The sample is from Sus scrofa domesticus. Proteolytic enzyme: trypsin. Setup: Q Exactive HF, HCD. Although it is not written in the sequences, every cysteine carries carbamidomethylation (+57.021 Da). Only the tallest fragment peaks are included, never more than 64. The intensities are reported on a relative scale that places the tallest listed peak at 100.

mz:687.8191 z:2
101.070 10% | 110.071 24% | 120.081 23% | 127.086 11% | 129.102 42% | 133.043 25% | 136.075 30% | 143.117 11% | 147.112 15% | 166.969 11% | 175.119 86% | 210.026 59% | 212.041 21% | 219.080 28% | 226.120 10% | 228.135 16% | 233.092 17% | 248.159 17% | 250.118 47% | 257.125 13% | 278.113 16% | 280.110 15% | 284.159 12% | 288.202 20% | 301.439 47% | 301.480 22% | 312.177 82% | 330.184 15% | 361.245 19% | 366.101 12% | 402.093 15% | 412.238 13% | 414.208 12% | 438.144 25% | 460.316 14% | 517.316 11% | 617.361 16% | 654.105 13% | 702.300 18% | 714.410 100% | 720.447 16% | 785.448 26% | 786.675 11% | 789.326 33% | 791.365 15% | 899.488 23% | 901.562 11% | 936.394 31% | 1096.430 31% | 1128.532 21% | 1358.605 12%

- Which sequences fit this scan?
  DMNDNAPSIEIR (prob. 0.99)

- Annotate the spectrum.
  175.119 is y1, 288.202 is y2, 617.361 is y5, 714.410 is y6, 785.448 is y7, 899.488 is y8, 219.080 is a2

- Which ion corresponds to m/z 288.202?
  The peak at m/z 288.202 belongs to y2, i.e. the last 2 residues (IR), charge 1+.